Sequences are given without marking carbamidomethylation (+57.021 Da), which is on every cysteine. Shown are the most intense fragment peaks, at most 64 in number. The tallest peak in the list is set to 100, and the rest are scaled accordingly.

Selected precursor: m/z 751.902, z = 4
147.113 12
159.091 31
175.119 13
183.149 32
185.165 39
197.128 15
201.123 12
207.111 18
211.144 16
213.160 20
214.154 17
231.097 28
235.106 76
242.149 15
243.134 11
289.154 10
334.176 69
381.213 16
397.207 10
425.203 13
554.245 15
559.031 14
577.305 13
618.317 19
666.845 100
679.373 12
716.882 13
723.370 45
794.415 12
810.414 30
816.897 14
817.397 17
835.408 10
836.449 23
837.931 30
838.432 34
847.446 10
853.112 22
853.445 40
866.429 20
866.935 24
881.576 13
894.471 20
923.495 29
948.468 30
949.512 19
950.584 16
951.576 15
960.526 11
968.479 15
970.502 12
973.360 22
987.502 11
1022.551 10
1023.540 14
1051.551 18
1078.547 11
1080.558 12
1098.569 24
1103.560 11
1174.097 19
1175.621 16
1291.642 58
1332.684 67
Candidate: YAVIPLSTNSGLIGWVPHCDTLHALIR isolated at M+1
Estimated probability: 0.85
Modified residues: only the fixed ones; Explained intensity: 41%; Backbone bonds with an ion: 11 of 26; Observed mass: 3003.579 Da (M+1 peak); Order taken from the database: Y1-A2, P5-L6, S7-G11, G14-V16, C19-I26
Assignments: y1 +R at 175.119, y9 at 1098.569, y10++ +H at 618.317, y11 +P at 1332.684, y11++ at 666.845, y14++ +GWV at 837.931, y15++ +I at 894.471, y21++ at 1174.097, y23+++ +PL at 853.112, b2 +YA at 235.106, b3 +V at 334.176, b11 at 1103.560, y9-H2O at 1080.558, a2 at 207.111, imm. W at 159.091, y14++ 13C at 838.432, y23+++ 13C at 853.445

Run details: Sample source (organism): Homo sapiens. Sample conditions: strain: NB4; material: cells; medium: RPMI-1640; method: label-free nanoLC-MS/MS, Q Exactive, Top10 HCD. For digestion, trypsin was used. The data were collected using HCD fragmentation.